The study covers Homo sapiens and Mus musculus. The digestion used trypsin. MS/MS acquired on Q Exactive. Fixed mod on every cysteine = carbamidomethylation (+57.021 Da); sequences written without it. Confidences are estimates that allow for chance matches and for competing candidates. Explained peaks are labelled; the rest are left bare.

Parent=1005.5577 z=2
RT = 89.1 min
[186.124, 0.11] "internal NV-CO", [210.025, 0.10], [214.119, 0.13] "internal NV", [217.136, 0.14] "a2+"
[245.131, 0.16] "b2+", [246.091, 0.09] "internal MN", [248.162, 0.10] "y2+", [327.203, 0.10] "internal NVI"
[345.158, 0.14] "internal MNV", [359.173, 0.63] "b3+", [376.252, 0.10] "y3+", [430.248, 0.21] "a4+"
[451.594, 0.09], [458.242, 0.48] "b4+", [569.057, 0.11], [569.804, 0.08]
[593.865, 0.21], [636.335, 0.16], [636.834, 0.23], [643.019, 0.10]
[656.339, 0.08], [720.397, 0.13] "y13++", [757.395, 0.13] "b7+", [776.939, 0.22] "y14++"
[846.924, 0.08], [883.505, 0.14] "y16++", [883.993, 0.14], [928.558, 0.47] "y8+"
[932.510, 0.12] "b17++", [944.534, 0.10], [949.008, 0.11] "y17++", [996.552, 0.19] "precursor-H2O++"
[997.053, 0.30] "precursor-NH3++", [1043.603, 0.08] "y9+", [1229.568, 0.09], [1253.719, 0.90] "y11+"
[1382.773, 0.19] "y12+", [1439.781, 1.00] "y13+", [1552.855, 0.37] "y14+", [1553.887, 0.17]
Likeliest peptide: IMNVIGEPIDERGPIKTK (very high)
Modifications: none; Theoretical neutral mass: 2009.0979 Da; Precursor error: +1.4 ppm; Bonds covered: 12 of 17; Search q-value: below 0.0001; Neutral mass: 2009.101 Da